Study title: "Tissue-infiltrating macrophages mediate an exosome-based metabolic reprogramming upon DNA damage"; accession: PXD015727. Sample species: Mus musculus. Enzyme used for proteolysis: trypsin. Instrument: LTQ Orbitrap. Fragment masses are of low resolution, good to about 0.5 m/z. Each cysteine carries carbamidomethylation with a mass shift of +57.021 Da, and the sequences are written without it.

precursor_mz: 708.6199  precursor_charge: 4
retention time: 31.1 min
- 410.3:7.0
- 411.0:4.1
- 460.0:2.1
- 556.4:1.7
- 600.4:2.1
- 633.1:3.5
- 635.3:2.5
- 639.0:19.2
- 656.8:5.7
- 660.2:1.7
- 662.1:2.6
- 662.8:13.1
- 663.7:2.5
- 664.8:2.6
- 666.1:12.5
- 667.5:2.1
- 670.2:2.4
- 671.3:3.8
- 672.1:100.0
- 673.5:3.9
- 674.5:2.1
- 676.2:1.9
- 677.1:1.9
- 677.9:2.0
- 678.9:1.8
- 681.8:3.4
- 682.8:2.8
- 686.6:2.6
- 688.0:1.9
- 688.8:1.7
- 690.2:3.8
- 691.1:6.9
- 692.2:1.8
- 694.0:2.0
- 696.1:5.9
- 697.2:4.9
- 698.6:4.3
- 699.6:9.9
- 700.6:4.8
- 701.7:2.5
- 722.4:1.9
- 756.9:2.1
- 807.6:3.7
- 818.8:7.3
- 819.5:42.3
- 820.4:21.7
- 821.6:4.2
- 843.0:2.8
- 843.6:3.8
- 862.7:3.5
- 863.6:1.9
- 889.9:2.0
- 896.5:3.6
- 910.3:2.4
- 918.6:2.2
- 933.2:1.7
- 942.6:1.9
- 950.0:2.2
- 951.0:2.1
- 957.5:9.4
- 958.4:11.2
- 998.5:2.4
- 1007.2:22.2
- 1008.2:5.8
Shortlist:
  LSKDPNIVIAKM(ox)DATANDVPSPYEVK, very likely, 90%
PTMs: oxidation on M12 | Elemental formula: C124H203N31O42S | Mass error: +2.9 ppm | Cleavages seen: 3 of 25 | Protein match: Protein disulfide-isomerase A3 (Pdia3, P27773) | Precursor neutral mass: 2830.450 Da | Order not shown by the fragments: L1-D18, P20-S21, P22-K26
Fragment annotation:
mz,ion
635.3,y5
639.0,b18+++
672.1,b19+++
819.5,y7
820.4,y7 13C
918.6,y8
957.5,b18++
1007.2,b19++